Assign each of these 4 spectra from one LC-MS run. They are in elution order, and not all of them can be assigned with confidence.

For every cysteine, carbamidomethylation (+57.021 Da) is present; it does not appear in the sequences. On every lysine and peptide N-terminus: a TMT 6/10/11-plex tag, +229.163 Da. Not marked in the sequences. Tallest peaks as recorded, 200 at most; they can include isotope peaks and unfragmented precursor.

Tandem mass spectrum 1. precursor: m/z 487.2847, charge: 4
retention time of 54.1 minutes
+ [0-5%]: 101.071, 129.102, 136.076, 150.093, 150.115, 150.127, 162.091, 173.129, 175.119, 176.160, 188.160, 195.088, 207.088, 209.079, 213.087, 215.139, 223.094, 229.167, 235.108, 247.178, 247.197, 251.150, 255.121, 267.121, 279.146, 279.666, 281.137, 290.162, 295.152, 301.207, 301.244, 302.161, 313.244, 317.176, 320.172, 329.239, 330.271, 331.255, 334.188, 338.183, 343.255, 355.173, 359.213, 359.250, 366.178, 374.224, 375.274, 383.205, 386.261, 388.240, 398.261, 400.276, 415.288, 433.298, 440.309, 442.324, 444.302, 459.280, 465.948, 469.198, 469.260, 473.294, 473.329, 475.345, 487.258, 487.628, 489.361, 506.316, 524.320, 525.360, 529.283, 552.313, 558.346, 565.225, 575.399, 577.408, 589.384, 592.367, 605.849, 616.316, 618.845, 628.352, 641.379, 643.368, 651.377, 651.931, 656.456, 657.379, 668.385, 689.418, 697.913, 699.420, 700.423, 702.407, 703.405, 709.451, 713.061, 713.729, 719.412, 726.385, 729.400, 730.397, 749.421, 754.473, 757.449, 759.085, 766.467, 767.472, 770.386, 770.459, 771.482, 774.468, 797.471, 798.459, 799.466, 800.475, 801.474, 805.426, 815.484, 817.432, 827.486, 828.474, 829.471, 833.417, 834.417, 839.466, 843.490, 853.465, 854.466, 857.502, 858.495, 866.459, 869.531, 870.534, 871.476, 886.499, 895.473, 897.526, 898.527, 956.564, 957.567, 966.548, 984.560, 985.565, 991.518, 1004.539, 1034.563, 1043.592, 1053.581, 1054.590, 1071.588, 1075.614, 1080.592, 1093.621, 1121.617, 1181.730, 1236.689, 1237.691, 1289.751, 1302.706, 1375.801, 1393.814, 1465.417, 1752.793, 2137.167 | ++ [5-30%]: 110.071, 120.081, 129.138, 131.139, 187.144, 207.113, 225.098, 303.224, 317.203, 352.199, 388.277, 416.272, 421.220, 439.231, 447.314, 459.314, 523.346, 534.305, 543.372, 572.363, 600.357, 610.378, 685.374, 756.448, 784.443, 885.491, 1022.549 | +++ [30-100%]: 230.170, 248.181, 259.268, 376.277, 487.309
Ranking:
1) TIHSIPDSVGVSFK as its M+1 isotope | 0.80
Assignments: 110.071 H immonium, 120.081 F immonium, 129.138 reporter ion, 131.139 reporter ion, 230.170 tag ion, 303.224 a1, 320.172 internal-IHS-H2O, 338.183 internal-IHS, 359.250 y1-NH3, 376.277 y1, 444.302 b2, 506.316 y2-NH3, 523.346 y2, 534.305 y8 2+, 592.367 y3-H2O, 610.378 y3, 618.845 b10 2+, 709.451 y4, 766.467 y5, 767.472 y5 isotope, 1080.592 b8, 1236.689 b10, 1237.691 b10 isotope

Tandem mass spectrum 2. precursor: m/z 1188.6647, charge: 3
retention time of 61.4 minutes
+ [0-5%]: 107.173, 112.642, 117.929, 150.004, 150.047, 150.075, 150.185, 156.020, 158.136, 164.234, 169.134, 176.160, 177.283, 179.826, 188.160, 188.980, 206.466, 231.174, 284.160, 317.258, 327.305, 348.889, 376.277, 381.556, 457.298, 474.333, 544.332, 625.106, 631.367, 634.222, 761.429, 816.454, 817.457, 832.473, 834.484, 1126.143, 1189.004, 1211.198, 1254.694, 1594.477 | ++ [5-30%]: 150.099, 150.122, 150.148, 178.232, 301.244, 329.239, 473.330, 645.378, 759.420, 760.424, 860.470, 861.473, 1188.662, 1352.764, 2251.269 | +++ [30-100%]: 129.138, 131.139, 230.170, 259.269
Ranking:
1) VQSTNTPVSPAPSEEKGEWFTKPK as its M+3 isotope | 0.90
Assignments: 129.138 reporter ion, 131.139 reporter ion, 230.170 tag ion, 231.174 tag ion isotope, 284.160 internal-PVS, 301.244 a1, 329.239 b1, 376.277 y1, 457.298 b2, 473.330 y2, 474.333 y2 isotope, 544.332 b3, 645.378 b4, 759.420 b5, 760.424 b5 isotope, 761.429 b5 2nd isotope, 832.473 a6, 860.470 b6, 861.473 b6 isotope

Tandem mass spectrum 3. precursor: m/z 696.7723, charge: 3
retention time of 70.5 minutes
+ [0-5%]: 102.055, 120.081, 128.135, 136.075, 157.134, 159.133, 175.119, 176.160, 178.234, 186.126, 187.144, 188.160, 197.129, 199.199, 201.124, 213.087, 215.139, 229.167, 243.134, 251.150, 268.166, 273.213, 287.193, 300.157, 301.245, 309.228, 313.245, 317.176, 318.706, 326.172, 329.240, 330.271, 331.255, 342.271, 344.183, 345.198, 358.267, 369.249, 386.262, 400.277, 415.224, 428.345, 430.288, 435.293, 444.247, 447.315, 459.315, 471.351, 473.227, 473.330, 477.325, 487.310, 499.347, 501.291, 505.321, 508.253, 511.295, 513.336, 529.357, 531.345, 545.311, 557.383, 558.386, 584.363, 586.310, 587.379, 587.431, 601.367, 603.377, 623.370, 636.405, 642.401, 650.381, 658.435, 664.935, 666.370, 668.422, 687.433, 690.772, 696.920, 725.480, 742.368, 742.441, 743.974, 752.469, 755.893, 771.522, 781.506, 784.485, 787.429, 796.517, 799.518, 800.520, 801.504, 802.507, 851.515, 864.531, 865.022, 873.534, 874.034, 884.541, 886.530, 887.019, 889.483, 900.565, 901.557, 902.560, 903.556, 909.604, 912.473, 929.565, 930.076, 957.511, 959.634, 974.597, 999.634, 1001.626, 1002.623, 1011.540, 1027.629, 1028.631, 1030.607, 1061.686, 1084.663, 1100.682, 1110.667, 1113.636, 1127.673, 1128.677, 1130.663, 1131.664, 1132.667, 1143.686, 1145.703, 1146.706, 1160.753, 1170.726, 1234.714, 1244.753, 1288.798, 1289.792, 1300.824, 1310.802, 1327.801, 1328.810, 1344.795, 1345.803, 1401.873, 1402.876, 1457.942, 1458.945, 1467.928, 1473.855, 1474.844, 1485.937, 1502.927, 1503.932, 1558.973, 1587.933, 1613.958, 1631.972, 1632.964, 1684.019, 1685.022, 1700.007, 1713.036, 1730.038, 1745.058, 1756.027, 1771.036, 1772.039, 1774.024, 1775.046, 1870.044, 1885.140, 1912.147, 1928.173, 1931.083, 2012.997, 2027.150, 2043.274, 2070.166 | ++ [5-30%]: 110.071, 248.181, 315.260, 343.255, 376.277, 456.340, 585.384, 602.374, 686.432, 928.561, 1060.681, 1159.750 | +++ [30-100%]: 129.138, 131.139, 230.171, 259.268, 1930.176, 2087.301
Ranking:
1) IIETLEVTKPEK as its M+1 isotope | 0.99
Assignments: 102.055 E immonium, 128.135 reporter ion, 129.138 reporter ion, 131.139 reporter ion, 230.171 tag ion, 315.260 a1, 326.172 internal-IET-H2O, 343.255 b1, 344.183 internal-IET, 358.267 y1-H2O, 376.277 y1, 428.345 a2, 456.340 b2, 473.227 internal-ETLE, 487.310 y2-H2O, 505.321 y2, 557.383 a3, 558.386 internal-VTK, 584.363 y3-H2O, 585.384 b3, 602.374 y3, 603.377 y3 isotope, 658.435 a4, 668.422 b4-H2O, 686.432 b4, 687.433 b4 isotope, 771.522 a5, 781.506 b5-H2O, 799.518 b5, 800.520 b5 isotope, 900.565 a6, 928.561 b6, 929.565 b6 isotope, 959.634 y4, 999.634 a7, 1027.629 b7, 1028.631 b7 isotope, 1060.681 y5, 1061.686 y5 isotope, 1100.682 a8, 1110.667 b8-H2O, 1128.677 b8, 1159.750 y6, 1160.753 y6 isotope, 1288.798 y7, 1289.792 y7 isotope, 1401.873 y8, 1402.876 y8 isotope, 1457.942 a9, 1458.945 a9 isotope, 1467.928 b9-H2O, 1485.937 b9, 1502.927 y9, 1503.932 y9 isotope, 1613.958 y10-H2O, 1631.972 y10, 1632.964 y10 isotope, 1745.058 y11, 2087.301 precursor

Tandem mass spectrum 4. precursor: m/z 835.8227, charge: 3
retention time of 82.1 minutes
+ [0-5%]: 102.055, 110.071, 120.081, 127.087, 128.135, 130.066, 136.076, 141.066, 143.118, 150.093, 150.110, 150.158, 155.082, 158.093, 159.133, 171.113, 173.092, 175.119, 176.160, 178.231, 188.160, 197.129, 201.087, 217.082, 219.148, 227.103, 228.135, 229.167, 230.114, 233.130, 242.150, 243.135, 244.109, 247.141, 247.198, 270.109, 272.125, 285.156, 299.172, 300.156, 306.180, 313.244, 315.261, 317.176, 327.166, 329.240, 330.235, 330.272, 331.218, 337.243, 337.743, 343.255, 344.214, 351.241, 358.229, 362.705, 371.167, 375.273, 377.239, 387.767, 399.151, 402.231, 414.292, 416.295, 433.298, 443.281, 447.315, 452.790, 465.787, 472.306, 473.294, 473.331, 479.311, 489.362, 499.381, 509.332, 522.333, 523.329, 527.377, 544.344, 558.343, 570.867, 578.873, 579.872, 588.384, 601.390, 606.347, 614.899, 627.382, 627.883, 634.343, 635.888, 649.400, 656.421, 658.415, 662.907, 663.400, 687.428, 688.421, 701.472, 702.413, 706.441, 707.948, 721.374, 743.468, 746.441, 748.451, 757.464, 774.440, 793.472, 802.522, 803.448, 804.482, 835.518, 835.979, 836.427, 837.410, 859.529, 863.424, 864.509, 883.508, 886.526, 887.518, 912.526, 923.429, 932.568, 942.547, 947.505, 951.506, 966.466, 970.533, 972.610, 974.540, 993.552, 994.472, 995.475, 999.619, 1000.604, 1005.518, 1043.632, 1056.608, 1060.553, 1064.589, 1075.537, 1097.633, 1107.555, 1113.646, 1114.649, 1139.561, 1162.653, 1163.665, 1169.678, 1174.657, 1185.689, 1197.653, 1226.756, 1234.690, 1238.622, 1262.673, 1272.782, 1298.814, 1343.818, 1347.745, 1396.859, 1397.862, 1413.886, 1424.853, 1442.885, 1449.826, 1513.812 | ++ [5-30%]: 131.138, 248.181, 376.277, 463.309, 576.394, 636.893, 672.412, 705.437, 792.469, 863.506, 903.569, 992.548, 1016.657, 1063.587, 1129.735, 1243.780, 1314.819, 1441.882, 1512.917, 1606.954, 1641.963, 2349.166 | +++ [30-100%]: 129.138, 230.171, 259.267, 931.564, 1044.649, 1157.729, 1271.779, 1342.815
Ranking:
1) NKTELINAVAEASELSK as its M+1 isotope | 0.99
Assignments: 102.055 E immonium, 128.135 reporter ion, 129.138 reporter ion, 131.138 reporter ion, 143.118 internal-AV-CO, 171.113 internal-AV, 173.092 internal-AE-CO, 201.087 internal-AE, 217.082 internal-SE, 228.135 internal-IN, 230.171 tag ion, 242.150 internal-AVA, 243.135 internal-EL, 272.125 internal-AEA, 285.156 internal-NAV, 299.172 internal-INA, 300.156 internal-VAE, 344.214 b1, 351.241 b2 2+, 376.277 y1, 463.309 y2, 576.394 y3, 627.382 b7-H2O 2+, 627.883 b7-NH3 2+, 662.907 b8-H2O 2+, 663.400 b8-NH3 2+, 687.428 y4-H2O, 701.472 b2, 705.437 y4, 706.441 y4 isotope, 748.451 b10-NH3 2+, 792.469 y5, 793.472 y5 isotope, 802.522 b3, 863.506 y6, 864.509 y6 isotope, 903.569 a4, 931.564 b4, 932.568 b4 isotope, 974.540 y7-H2O, 992.548 y7, 993.552 y7 isotope, 1016.657 a5, 1044.649 b5, 1063.587 y8, 1064.589 y8 isotope, 1129.735 a6, 1157.729 b6, 1162.653 y9, 1163.665 y9 isotope, 1243.780 a7, 1271.779 b7, 1272.782 b7 isotope, 1314.819 a8, 1342.815 b8, 1343.818 b8 isotope, 1347.745 y11, 1413.886 a9, 1424.853 b9-NH3, 1441.882 b9, 1442.885 b9 isotope, 1512.917 b10, 1641.963 b11

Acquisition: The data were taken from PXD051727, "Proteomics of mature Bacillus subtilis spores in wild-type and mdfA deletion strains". Sample species: Bacillus subtilis PY79. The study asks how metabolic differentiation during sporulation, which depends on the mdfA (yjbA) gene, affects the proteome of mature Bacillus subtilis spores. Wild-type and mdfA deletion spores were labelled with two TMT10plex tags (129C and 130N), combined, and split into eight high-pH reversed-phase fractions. Digestion protease: trypsin. These spectra were measured on Orbitrap Fusion.